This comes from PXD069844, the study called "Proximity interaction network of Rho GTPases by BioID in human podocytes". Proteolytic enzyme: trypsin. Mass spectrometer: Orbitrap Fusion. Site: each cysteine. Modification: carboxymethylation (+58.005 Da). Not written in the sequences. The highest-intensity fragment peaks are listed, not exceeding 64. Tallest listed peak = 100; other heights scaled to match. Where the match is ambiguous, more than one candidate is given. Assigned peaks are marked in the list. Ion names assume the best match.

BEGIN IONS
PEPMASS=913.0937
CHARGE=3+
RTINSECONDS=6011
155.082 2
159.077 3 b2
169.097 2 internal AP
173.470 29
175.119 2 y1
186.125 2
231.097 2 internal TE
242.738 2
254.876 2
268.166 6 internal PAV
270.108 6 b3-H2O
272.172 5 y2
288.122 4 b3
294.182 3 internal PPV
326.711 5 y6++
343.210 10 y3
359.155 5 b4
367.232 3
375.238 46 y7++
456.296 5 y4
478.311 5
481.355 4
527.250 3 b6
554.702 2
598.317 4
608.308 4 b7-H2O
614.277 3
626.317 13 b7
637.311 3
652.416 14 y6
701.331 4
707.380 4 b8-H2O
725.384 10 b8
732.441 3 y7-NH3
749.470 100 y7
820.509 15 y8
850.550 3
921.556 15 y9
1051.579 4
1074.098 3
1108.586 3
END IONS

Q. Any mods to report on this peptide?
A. Nope.

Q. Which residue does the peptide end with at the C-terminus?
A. Arginine (R)

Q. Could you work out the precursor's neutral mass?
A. The value is 2736.259 Da, the product of (m/z − 1.00728) and 3.

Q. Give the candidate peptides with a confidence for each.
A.
1. GTEAPAVVTEEEDDDEETAPPVIAPR, 0.99